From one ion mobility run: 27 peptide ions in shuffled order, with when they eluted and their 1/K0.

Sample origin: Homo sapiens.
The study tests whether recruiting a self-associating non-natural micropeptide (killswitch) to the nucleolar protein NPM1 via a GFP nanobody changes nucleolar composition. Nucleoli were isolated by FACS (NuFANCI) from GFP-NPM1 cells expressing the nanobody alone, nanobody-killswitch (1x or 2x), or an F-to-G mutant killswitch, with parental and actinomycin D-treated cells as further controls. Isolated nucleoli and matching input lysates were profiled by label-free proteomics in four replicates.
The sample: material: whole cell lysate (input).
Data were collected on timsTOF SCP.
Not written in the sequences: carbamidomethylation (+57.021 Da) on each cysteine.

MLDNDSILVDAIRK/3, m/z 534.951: 40.5 min, 1/K0 0.837
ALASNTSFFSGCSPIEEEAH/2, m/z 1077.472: 41.2 min, 1/K0 1.203
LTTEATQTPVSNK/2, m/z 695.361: 16.2 min, 1/K0 0.980
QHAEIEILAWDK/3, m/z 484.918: 39.9 min, 1/K0 0.779
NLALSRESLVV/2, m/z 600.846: 39.5 min, 1/K0 0.913
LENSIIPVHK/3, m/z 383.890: 25.5 min, 1/K0 0.681
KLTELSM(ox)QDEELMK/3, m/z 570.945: 33.6 min, 1/K0 0.840
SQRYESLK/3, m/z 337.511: 11.8 min, 1/K0 0.678
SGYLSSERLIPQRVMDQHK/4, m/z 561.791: 30.5 min, 1/K0 0.815
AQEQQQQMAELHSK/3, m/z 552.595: 14.0 min, 1/K0 0.814
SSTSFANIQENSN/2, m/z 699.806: 24.4 min, 1/K0 0.974
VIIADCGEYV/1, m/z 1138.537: 36.6 min, 1/K0 1.421
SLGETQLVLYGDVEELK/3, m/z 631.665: 47.9 min, 1/K0 0.896
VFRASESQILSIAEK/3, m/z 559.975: 36.8 min, 1/K0 0.807
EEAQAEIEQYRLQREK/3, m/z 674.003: 22.4 min, 1/K0 0.885
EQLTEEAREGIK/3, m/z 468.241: 18.8 min, 1/K0 0.778
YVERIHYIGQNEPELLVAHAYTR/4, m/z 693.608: 37.2 min, 1/K0 0.953
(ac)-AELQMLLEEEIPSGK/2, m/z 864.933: 62.3 min, 1/K0 1.133
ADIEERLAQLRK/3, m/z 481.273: 28.5 min, 1/K0 0.747
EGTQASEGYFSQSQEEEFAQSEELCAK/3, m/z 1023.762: 37.6 min, 1/K0 1.102
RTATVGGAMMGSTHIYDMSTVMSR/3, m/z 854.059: 38.3 min, 1/K0 1.014
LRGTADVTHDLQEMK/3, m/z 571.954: 26.9 min, 1/K0 0.856
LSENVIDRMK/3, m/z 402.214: 23.8 min, 1/K0 0.701
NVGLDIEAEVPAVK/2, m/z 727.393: 42.1 min, 1/K0 1.009
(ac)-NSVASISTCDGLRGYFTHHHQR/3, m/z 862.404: 30.4 min, 1/K0 1.070
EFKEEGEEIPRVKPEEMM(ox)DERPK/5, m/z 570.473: 29.7 min, 1/K0 0.839
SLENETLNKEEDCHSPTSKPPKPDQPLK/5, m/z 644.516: 20.1 min, 1/K0 0.915